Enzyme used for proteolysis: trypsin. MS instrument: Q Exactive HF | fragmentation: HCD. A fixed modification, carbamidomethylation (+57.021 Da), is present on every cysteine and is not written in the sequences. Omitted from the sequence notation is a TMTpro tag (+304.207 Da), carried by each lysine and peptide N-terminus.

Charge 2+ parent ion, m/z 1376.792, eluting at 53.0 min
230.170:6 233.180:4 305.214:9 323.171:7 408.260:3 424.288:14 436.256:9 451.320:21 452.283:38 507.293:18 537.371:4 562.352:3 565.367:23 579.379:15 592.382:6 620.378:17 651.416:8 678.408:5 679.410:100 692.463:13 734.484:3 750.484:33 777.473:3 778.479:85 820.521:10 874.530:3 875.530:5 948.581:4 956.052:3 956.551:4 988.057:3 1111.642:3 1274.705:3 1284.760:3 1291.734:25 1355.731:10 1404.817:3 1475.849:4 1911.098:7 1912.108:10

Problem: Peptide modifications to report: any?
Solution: Yes, it bears oxidation on M12.

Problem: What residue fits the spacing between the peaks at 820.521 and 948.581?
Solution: Gap of 128.060 observed, consistent with residue mass 128.059 for glutamine (Q).

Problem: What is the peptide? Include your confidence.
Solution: FINVPPQIALPM[Oxidation]YQQLQK
ID confidence: near certain

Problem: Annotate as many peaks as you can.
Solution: 305.214 cleaved tag | 323.171 int(PPQ) | 424.288 a1 | 436.256 int(PPQI) | 451.320 y1 | 452.283 b1 | 507.293 int(PPQIA) | 537.371 a2 | 562.352 y2-NH3 | 565.367 b2 | 579.379 y2 | 620.378 int(PPQIAL) | 651.416 a3 | 679.410 b3 | 692.463 y3 | 750.484 a4 | 778.479 b4 | 820.521 y4 | 875.530 b5 | 948.581 y5 | 956.052 y14-CH4SO 2+ | 956.551 y14-CH4SO 2+ iso1 | 988.057 y14 2+ | 1111.642 y6 | 1284.760 b9 | 1291.734 y8-CH4SO | 1355.731 y8 | 1404.817 y9-CH4SO | 1475.849 y10-CH4SO | 1911.098 y14-CH4SO | 1912.108 y14-CH4SO iso1

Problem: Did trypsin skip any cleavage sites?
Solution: The peptide contains none.

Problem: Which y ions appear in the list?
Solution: y1, y2, y3, y4, y5, y6, y8 and y14.

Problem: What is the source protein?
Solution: BRCA2 and CDKN1A-interacting protein (BCCIP, Q9P287), residues 184 to 201.

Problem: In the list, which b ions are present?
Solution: b1, b2, b3, b4, b5 and b9.